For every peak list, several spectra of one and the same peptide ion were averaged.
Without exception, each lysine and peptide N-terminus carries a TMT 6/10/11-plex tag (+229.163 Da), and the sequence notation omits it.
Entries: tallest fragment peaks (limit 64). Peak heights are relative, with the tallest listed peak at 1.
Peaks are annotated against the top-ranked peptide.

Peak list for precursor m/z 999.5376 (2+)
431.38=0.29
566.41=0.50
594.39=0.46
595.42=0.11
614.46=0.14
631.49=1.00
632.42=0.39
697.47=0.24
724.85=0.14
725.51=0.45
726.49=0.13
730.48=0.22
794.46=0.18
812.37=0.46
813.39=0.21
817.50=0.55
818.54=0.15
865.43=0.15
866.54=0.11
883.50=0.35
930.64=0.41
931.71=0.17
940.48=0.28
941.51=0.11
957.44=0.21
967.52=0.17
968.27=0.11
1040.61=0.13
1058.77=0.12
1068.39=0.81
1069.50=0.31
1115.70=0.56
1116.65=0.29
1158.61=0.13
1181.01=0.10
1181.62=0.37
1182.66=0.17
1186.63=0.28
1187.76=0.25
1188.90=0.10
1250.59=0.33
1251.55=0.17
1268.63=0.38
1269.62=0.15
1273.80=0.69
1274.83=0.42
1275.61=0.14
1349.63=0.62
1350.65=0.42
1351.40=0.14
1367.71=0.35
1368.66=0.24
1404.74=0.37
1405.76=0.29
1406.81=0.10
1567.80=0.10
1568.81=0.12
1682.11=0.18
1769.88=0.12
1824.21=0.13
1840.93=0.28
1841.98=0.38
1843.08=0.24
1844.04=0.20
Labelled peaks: 631.49: y5 | 1273.80: y12 | 1349.63: b11-H2O | 1115.70: y10 | 817.50: y7 | 566.41: a3 | 594.39: b3 | 812.37: b5 | 725.51: b4 | 1350.65: b11-H2O isotope | 1274.83: y12 isotope | 930.64: y8 | 632.42: y5 isotope | 1268.63: b10 | 1404.74: y13 | 1181.62: b9 | 1367.71: b11 | 883.50: b6 | 1250.59: b10-H2O | 1405.76: y13 isotope | 431.38: b2 | 1116.65: y10 isotope | 940.48: b7 | 1186.63: y11 | 1187.76: y11 isotope | 697.47: a4 | 1368.66: b11 isotope | 730.48: y6 | 813.39: b5 isotope | 794.46: b5-H2O | 931.71: y8 isotope | 1182.66: b9 isotope | 1251.55: b10-H2O isotope | 865.43: b6-H2O | 818.54: y7 isotope | 1269.62: b10 isotope | 614.46: y5-NH3 | 1040.61: y9-H2O or a8 | 726.49: b4 isotope | 1058.77: y9 | 595.42: b3 isotope | 941.51: b7 isotope | 1567.80: y14
Best candidate: SNYMSAGQISVPIVFR (confident, 99%)
Modifications: only the fixed ones; Chemical formula: C87[13C]4H145N22[15N]O25S; Theoretical neutral mass: 1997.0607 Da; Bond coverage: 10 of 15; Order not fixed by the main ion series: S1-N2, P12-R16

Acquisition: Source species: Zea mays. The data were collected using CID fragmentation. The fragment scans are low resolution (about ±0.5 m/z).